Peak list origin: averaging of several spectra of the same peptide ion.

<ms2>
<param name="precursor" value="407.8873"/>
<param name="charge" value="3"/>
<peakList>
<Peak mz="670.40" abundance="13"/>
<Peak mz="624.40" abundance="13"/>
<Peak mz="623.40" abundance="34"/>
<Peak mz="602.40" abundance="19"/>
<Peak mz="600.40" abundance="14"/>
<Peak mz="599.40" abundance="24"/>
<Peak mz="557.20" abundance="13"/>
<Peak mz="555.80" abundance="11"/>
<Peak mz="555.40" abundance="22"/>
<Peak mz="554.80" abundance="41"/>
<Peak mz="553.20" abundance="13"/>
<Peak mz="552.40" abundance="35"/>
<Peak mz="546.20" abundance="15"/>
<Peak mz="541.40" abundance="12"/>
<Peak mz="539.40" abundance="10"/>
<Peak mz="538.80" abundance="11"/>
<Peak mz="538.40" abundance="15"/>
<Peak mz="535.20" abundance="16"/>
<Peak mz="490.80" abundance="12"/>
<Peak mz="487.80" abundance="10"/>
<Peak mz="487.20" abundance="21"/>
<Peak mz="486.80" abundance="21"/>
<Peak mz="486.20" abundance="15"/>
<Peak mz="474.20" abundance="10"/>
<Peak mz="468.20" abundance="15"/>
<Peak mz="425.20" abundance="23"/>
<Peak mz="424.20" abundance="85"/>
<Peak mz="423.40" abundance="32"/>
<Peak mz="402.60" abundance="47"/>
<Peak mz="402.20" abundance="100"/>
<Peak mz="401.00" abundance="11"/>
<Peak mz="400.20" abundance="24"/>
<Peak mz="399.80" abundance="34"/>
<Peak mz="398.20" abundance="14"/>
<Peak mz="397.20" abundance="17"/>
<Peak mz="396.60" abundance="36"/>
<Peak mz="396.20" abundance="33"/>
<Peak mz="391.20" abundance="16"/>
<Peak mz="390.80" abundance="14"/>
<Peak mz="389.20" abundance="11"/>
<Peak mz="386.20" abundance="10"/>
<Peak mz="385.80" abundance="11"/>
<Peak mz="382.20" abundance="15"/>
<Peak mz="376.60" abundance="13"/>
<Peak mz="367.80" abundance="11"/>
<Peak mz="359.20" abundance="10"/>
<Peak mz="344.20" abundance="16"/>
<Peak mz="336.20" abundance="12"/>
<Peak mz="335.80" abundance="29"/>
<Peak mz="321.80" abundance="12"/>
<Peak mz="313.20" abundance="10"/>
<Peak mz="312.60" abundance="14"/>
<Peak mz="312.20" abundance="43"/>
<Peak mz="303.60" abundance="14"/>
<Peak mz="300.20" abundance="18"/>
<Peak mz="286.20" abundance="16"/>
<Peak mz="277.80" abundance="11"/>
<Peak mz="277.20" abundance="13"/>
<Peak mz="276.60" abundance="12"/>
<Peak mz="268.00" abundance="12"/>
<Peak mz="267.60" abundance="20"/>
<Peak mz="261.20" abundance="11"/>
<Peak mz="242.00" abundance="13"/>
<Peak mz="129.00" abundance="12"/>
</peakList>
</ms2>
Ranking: {"IKDLEAQYNK": "99%"}
Modifications: none | Chemical formula: C54H88N14O18 | Calculated monoisotopic mass: 1220.6401 Da | Bonds covered: 7 of 9 | Order taken from the database: D3-E5
Identified fragments:
261.20 → y2
300.20 → b5++
312.20 → y5++
335.80 → b6++
399.80 → b7++
402.20 → p-H2O+++
424.20 → y3
425.20 → y3 isotope
490.80 → y8++
538.40 → b9++
552.40 → y4
554.80 → y9++
599.40 → b5
623.40 → y5
624.40 → y5 isotope
670.40 → b6

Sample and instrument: The sample derives from Danio rerio. Precursors were fragmented using CID. The fragment scans are low resolution (about ±0.5 m/z).